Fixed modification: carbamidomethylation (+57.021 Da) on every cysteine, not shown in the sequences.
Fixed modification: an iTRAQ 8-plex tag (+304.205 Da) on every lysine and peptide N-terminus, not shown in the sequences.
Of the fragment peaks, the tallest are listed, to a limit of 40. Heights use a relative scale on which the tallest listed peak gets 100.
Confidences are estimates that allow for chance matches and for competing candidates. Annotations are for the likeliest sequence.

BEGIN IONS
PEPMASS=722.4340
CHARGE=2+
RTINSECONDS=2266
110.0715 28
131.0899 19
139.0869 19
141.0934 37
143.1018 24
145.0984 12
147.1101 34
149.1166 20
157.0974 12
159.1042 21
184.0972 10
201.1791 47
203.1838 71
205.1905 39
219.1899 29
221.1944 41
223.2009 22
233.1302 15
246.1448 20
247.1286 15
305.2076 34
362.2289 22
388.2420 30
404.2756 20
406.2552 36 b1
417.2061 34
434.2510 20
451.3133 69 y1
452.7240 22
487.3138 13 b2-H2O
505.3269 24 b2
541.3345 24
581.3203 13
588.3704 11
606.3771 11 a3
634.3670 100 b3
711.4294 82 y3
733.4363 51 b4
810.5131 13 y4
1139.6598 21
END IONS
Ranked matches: {"TVEVPYK": 0.95}
Modified residues: only the fixed ones; Molecular formula: C53[13C]14H110N14[15N]2O18; Calculated monoisotopic mass: 1442.8594 Da; Precursor mass error: -4.1 ppm; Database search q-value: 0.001; Residues the ladder does not order: P5-Y6

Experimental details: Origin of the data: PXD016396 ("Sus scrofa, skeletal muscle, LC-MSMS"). Biological source: Sus scrofa domesticus. Experimental condition: run type: fraction series; strain: Duroc x Landrace x Large White crossbred; material: longissimus dorsi skeletal muscle; multiplexed diets: control (1.31% lysine), lysine deficiency (0.83% lysine), lysine rescue, pooled reference; fraction: 12. The proteins had been digested by trypsin. Which instrument and fragmentation? Orbitrap Fusion and HCD.